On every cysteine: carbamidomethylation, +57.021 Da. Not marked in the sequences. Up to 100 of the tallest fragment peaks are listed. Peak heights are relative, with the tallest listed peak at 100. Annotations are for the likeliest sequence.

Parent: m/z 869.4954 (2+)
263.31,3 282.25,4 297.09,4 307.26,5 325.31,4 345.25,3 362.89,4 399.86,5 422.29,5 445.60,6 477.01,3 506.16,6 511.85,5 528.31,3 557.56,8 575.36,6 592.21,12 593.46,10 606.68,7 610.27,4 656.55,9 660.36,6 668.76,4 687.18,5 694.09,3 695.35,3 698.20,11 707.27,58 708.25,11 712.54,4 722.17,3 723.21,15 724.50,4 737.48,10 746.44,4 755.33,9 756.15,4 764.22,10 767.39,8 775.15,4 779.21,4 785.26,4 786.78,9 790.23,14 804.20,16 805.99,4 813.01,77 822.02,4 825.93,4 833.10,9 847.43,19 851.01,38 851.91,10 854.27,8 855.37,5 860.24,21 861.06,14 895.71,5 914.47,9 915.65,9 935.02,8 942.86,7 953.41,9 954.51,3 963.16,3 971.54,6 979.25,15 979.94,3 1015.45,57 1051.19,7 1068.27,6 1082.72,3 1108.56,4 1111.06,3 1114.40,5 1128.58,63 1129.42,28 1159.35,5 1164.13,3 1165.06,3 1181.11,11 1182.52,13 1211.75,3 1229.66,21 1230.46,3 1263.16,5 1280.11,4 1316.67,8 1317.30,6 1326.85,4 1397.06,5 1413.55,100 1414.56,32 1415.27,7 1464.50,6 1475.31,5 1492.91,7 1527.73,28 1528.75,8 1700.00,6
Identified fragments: 345.25 [y3 +VAR], 557.56 [y5 +IV], 656.55 [y6 +V], 785.26 [y7 +E], 914.47 [y8 +E], 1015.45 [y9 +T], 1128.58 [y10 +I], 1229.66 [y11 +T], 1316.67 [y12 +S], 1413.55 [y13 +P], 707.27 [y13^2], 1527.73 [y14 +N], 764.22 [y14^2], 813.01 [y15^2 +P], 422.29 [b4], 610.27 [b6 +ST], 723.21 [b7 +I], 953.41 [b9 +TE], 1492.91 [b14], 767.39 [y7-18], 755.33 [y14-18^2], 592.21 [b6-18], 297.09 [a3], 695.35 [a7], 860.24 [parent-18^2], 954.51 [b9 13C], 1129.42 [y10 13C], 1230.46 [y11 13C], 1414.56 [y13 13C], 1528.75 [y14 13C]
Potential peptides:
  IPNPSTITEEVIVVAR | 0.99
Mods: none
Elemental formula: C77H132N20O25
Share of listed intensity explained: 57%
Cleavages seen: 13 of 15
Protein: Phosphoenolpyruvate-protein phosphotransferase (C8U37_10192, A0A2T5IR09)
Species: Trichococcus patagoniensis
Observed mass: 1736.976 Da

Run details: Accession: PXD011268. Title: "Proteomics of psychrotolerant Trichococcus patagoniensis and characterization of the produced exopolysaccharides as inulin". The biological material was derived from Trichococcus patagoniensis. Recorded for this sample: strain: DSM 18806T; material: cells; treatment: growth at 30 °C; extract: French press lysate, in-gel tryptic digest; fraction: gel slice b. Protease for the digest: trypsin. Fragmentation: CID; instrument: LTQ Orbitrap. Low-resolution MS/MS; allow 0.5 m/z on fragment masses.